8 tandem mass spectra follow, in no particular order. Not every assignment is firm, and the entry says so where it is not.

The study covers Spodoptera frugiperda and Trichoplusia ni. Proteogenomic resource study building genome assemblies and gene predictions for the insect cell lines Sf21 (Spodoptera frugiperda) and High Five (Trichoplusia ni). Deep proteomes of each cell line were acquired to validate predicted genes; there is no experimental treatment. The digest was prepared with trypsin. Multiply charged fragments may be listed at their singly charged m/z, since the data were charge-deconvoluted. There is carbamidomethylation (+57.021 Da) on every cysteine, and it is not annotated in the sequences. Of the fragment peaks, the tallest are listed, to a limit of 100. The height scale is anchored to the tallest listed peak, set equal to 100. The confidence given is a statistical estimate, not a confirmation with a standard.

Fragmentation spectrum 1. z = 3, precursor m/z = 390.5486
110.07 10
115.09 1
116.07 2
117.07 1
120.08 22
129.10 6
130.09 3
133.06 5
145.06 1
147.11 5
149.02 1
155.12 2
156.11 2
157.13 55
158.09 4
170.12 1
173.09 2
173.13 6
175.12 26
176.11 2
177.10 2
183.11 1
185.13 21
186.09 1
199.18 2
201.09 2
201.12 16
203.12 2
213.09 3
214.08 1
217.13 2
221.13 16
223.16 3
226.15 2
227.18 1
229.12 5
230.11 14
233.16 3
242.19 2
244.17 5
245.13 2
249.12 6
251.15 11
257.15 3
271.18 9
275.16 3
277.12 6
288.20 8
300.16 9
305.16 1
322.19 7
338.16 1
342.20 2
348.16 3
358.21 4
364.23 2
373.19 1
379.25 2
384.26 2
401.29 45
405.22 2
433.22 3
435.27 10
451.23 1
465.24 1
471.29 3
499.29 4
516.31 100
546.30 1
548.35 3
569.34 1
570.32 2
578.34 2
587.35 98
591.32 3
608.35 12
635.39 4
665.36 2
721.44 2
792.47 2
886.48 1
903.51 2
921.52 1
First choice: TFEALHLKPN
Confidence: 99%
Explained peaks: 110.07 -> H immonium, 120.08 -> F immonium, 133.06 -> y1+, 213.09 -> y2-NH3+, 221.13 -> a2+, 230.11 -> y2+, 249.12 -> b2+, 358.21 -> y3+, 471.29 -> y4+, 591.32 -> y5-NH3+, 608.35 -> y5+, 721.44 -> y6+, 792.47 -> y7+, 903.51 -> y8-H2O+, 921.52 -> y8+

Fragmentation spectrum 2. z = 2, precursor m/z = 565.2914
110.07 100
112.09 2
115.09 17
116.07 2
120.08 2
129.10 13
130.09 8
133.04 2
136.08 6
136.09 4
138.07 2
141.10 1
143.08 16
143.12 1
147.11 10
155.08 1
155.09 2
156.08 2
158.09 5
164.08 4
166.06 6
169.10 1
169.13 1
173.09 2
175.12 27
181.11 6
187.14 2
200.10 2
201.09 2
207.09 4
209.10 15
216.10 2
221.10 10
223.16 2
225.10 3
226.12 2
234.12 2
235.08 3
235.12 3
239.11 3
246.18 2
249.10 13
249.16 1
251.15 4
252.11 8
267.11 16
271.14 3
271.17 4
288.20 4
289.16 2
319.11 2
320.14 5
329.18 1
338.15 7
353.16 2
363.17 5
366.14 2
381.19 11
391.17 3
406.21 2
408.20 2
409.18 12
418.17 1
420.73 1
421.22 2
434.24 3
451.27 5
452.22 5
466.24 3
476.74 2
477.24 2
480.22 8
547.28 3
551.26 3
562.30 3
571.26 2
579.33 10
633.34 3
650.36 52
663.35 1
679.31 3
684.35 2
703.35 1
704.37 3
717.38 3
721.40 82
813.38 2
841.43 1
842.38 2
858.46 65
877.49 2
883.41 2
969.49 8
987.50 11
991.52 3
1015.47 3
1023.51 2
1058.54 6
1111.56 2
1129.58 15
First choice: AAEHAAQYLR
Confidence: 99%
Explained peaks: 110.07 -> H immonium, 112.09 -> R-NH3 immonium, 115.09 -> a2+, 136.08 -> Y immonium, 143.08 -> b2+, 158.09 -> y1-NH3+, 173.09 -> internal AE-CO, 175.12 -> y1+, 181.11 -> internal HA-CO, 200.10 -> internal AQ, 201.09 -> internal AE, 209.10 -> internal HA, 239.11 -> internal EH-CO, 249.10 -> internal EH-H2O, 267.11 -> internal EH, 271.14 -> internal AAQ, 271.17 -> y2-NH3+, 288.20 -> y2+, 320.14 -> internal AEH-H2O, 338.15 -> internal AEH, 363.17 -> internal AQY, 381.19 -> a4+, 391.17 -> b4-H2O+, 408.20 -> internal HAAQ, 409.18 -> b4+, 421.22 -> y7-NH3++, 434.24 -> y3-NH3+, 451.27 -> y3+, 480.22 -> b5+, 551.26 -> b6+, 562.30 -> y4-NH3+, 579.33 -> y4+, 633.34 -> y5-NH3+, 650.36 -> y5+, 679.31 -> b7+, 704.37 -> y6-NH3+, 721.40 -> y6+, 841.43 -> y7-NH3+, 842.38 -> b8+, 858.46 -> y7+, 969.49 -> y8-H2O+, 987.50 -> y8+, 1058.54 -> y9+, 1129.58 -> precursor+

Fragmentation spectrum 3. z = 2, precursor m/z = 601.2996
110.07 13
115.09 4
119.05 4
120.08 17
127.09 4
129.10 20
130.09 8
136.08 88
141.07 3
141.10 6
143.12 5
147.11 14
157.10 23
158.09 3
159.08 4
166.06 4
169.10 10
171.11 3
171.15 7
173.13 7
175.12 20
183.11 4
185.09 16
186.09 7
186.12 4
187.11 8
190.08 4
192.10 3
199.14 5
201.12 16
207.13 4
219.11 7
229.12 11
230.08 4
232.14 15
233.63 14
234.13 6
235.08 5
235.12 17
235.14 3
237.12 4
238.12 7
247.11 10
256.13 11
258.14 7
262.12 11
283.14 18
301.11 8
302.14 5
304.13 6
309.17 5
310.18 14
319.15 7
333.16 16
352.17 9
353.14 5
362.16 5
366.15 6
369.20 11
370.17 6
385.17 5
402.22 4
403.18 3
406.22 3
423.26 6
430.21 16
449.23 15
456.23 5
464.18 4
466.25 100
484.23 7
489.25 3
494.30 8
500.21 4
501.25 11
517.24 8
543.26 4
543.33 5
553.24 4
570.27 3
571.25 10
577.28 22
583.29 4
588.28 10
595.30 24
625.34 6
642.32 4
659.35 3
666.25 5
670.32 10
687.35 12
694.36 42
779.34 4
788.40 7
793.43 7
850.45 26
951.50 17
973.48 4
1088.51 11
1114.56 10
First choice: IN[Deamidated]GQYMALYK
Confidence: 98%
Explained peaks: 129.10 -> y1-H2O+, 130.09 -> y1-NH3+, 136.08 -> Y immonium, 147.11 -> y1+, 201.12 -> a2+, 229.12 -> b2+, 258.14 -> a3+, 310.18 -> y2+, 423.26 -> y3+, 494.30 -> y4+, 625.34 -> y5+, 779.34 -> b7+, 788.40 -> y6+, 973.48 -> y8+, 1088.51 -> y9+

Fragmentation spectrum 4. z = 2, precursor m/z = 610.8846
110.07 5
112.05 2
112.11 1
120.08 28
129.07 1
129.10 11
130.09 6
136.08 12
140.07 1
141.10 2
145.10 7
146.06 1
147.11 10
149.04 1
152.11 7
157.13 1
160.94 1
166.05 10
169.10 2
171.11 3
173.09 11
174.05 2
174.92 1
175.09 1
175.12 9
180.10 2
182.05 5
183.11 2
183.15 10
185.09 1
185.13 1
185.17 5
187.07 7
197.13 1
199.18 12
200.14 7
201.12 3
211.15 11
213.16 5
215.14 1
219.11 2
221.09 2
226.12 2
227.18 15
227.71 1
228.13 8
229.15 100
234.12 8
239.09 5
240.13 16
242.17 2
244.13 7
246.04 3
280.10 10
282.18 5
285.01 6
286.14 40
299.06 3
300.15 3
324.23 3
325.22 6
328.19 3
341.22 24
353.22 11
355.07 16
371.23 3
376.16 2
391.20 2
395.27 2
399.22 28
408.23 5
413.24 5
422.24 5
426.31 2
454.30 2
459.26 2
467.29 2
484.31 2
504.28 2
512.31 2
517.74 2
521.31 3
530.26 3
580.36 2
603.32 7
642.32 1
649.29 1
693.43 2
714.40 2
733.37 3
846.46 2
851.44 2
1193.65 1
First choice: ILNIPAAISVPL
Confidence: 55%
Explained peaks: 199.18 -> a2+, 211.15 -> y2-H2O+, 227.18 -> b2+, 229.15 -> y2+, 240.13 -> internal PAA, 282.18 -> internal IPA, 341.22 -> b3+, 353.22 -> internal IPAA, 371.23 -> internal AISV, 426.31 -> a4+, 454.30 -> b4+, 693.43 -> b7+

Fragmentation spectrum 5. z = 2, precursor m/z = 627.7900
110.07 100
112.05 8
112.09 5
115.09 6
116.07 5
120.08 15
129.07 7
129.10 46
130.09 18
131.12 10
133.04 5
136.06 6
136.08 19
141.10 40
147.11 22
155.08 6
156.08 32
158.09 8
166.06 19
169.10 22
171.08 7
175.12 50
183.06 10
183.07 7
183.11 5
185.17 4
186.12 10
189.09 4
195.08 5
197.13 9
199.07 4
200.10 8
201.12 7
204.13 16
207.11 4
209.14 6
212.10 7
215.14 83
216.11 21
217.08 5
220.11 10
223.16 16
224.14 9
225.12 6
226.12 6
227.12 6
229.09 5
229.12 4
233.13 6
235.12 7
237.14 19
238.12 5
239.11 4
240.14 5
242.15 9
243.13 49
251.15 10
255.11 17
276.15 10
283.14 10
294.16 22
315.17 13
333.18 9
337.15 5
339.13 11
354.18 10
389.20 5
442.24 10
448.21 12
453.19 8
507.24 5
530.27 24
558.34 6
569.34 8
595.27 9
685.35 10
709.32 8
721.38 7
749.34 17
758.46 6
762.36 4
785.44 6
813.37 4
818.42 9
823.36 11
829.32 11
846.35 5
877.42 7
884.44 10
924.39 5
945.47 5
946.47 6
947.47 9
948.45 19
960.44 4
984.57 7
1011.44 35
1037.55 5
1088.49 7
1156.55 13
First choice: LESTNNFDEGK with an M+1 precursor
Confidence: 99%
Explained peaks: 120.08 -> F immonium, 129.10 -> y1-H2O+, 130.09 -> y1-NH3+, 147.11 -> y1+, 186.12 -> y2-H2O+, 204.13 -> y2+, 215.14 -> a2+, 225.12 -> b2-H2O+, 243.13 -> b2+, 315.17 -> y3-H2O+, 333.18 -> y3+, 448.21 -> y4+, 595.27 -> y5+, 709.32 -> y6+, 823.36 -> y7+, 1011.44 -> y9+

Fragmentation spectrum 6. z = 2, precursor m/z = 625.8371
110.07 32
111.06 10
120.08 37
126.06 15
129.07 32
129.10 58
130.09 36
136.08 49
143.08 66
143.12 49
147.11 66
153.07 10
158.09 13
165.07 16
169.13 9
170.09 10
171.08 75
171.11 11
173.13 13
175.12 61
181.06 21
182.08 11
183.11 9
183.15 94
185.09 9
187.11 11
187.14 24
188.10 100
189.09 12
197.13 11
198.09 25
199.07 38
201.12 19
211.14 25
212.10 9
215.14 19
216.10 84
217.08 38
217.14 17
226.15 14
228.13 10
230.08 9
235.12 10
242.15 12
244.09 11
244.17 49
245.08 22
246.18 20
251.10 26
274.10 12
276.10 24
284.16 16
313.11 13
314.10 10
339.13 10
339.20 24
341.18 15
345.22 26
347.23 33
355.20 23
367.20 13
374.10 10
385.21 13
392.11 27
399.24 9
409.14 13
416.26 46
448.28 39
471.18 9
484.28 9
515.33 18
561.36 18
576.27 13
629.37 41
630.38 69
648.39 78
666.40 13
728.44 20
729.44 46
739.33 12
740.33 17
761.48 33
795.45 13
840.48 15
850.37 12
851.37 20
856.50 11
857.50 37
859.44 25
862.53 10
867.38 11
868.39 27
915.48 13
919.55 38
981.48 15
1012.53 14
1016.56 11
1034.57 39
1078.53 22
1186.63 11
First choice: NTDGTISLTTVK with an M+1 precursor
Confidence: 99%
Explained peaks: 129.10 -> y1-H2O+, 130.09 -> y1-NH3+, 147.11 -> y1+, 188.10 -> a2+, 198.09 -> b2-H2O+, 199.07 -> b2-NH3+, 216.10 -> b2+, 246.18 -> y2+, 274.10 -> internal TDG, 313.11 -> b3-H2O+, 314.10 -> b3-NH3+, 347.23 -> y3+, 448.28 -> y4+, 561.36 -> y5+, 648.39 -> y6+, 761.48 -> y7+, 862.53 -> y8+, 919.55 -> y9+, 1016.56 -> y10-H2O+, 1034.57 -> y10+

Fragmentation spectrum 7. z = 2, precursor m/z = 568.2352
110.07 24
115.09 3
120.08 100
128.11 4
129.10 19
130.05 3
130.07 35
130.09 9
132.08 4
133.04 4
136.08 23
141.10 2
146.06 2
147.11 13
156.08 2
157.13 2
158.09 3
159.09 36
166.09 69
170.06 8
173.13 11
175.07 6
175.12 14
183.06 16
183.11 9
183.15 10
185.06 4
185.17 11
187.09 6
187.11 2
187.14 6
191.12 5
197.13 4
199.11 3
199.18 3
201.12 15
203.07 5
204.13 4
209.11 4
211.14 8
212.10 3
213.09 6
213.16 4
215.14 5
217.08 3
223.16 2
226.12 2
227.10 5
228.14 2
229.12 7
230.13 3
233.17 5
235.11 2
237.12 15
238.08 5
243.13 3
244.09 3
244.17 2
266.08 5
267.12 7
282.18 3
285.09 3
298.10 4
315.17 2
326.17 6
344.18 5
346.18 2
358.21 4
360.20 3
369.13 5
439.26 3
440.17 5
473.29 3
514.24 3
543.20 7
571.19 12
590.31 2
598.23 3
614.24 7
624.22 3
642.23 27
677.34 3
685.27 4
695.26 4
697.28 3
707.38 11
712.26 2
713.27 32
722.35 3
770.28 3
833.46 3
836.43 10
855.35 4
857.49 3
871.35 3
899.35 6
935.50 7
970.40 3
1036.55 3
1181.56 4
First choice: DSACHAAWAF
Confidence: 99%
Explained peaks: 110.07 -> H immonium, 120.08 -> F immonium, 133.04 -> C(cam) immonium, 159.09 -> W immonium, 166.09 -> y1+, 175.07 -> a2+, 185.06 -> b2-H2O+, 203.07 -> b2+, 209.11 -> internal HA, 237.12 -> y2+, 298.10 -> internal CH, 369.13 -> internal ACH, 440.17 -> internal ACHA, 543.20 -> a5+, 571.19 -> b5+, 614.24 -> a6+, 624.22 -> b6-H2O+, 642.23 -> b6+, 685.27 -> a7+, 695.26 -> b7-H2O+, 713.27 -> b7+, 871.35 -> a8+, 899.35 -> b8+

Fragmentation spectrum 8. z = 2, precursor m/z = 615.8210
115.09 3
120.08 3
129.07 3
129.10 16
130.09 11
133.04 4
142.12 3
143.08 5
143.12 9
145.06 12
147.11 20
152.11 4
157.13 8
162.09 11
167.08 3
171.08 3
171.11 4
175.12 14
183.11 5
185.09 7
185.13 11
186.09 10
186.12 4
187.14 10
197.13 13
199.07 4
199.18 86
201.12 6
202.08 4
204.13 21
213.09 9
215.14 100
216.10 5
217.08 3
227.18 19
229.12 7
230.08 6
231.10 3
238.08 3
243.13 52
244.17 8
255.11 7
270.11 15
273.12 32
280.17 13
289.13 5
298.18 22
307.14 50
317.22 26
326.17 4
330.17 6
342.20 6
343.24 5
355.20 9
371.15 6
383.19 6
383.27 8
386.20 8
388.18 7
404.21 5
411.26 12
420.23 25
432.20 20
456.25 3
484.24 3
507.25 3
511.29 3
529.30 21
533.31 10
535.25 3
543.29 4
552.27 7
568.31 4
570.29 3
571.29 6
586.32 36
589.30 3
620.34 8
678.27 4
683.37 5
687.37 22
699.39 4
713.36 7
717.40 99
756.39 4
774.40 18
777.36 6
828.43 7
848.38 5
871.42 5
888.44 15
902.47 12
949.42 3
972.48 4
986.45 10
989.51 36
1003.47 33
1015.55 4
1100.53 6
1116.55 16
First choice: ILDNSTGPDLGK with an M+1 precursor
Confidence: 99%
Explained peaks: 129.10 -> y1-H2O+, 130.09 -> y1-NH3+, 147.11 -> y1+, 186.12 -> y2-H2O+, 199.18 -> a2+, 204.13 -> y2+, 227.18 -> b2+, 270.11 -> internal GPD, 317.22 -> y3+, 326.17 -> internal PDL, 342.20 -> b3+, 371.15 -> internal TGPD, 383.19 -> internal GPDL, 456.25 -> b4+, 511.29 -> y5-H2O+, 529.30 -> y5+, 568.31 -> y6-H2O+, 586.32 -> y6+, 687.37 -> y7+, 756.39 -> y8-H2O+, 774.40 -> y8+, 871.42 -> y9-NH3+, 888.44 -> y9+, 986.45 -> y10-NH3+, 1003.47 -> y10+, 1116.55 -> y11+